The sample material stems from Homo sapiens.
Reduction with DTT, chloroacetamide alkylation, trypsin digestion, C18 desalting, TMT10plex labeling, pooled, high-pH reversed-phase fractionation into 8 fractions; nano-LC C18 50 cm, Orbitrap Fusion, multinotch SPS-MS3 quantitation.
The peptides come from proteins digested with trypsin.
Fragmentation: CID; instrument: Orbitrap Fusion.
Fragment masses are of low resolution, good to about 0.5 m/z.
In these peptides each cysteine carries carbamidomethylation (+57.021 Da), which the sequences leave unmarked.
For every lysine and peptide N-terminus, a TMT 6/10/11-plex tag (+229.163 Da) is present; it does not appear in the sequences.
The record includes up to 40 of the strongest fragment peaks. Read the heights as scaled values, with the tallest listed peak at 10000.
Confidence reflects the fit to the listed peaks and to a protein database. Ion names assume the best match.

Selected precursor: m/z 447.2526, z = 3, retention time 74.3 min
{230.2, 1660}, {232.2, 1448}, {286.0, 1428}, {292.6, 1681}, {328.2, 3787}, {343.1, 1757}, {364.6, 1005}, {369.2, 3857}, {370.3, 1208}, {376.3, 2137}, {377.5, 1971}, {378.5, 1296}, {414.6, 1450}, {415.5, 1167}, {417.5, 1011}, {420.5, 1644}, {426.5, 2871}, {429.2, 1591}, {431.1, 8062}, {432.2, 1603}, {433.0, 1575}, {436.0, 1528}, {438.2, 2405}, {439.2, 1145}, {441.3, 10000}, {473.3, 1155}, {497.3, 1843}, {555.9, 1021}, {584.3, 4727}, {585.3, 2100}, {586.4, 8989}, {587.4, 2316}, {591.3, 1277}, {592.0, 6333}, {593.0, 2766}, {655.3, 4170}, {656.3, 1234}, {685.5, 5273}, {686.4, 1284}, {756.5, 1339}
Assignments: 232.2: y2, 292.6: y5++, 328.2: y6++, 369.2: y3, 370.3: y3 iso1, 441.3: p-H2O+++, 497.3: y4, 584.3: y5, 585.3: y5 iso1, 586.4: b3, 587.4: b3 iso1, 655.3: y6, 656.3: y6 iso1, 685.5: b4, 686.4: b4 iso1, 756.5: b5
Interpretation: VWAVASQHGR, high, 99%
Theoretical neutral mass: 1338.7360 Da | Precursor mass error: +0.0 ppm | Intensity explained: 53% | Bonds covered: 6 of 9 | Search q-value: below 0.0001